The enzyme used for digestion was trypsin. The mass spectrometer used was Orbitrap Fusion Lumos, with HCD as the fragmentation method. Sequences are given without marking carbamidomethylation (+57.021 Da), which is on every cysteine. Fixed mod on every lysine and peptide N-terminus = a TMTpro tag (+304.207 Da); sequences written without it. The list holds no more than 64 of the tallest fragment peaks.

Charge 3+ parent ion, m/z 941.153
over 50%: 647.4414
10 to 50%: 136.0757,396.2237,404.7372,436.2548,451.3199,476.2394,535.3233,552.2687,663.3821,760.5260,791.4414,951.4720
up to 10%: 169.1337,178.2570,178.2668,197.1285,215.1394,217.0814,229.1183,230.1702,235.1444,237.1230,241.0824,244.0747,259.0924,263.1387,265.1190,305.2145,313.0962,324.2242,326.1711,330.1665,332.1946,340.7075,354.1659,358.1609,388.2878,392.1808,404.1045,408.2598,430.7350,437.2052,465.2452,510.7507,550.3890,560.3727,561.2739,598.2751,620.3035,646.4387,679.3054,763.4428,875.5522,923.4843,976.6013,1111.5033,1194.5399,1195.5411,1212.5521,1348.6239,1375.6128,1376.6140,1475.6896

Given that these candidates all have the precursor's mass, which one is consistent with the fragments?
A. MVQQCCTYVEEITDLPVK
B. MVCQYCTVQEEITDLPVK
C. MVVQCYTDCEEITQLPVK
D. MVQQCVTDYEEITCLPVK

MVQQCCTYVEEITDLPVK, option A. Matches among the b and y ions: 15 for A, 9 for B, 7 for C and 10 for D.

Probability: 99%
Peaks accounted for:
136.0757 Imm-Y
169.1337 int PV-CO
197.1285 int PV
215.1394 int IT
217.0814 int TD
229.1183 int VE
235.1444 int YV-CO
237.1230 int TY-CO
241.0824 int EE-H2O
259.0924 int EE
263.1387 int YV
265.1190 int TY
305.2145 intact tag
324.2242 y3²⁺
326.1711 int DLP
330.1665 int ITD
358.1609 int VEE
392.1808 int YVE
408.2598 a1
436.2548 b1
451.3199 y1
535.3233 b2
550.3890 y2
647.4414 y3
663.3821 b3
760.5260 y4
763.4428 a4
791.4414 b4
875.5522 y5
951.4720 b5
976.6013 y6
1111.5033 b6
1194.5399 b7-H2O
1195.5411 b7-H2O+i
1212.5521 b7
1375.6128 b8
1376.6140 b8+i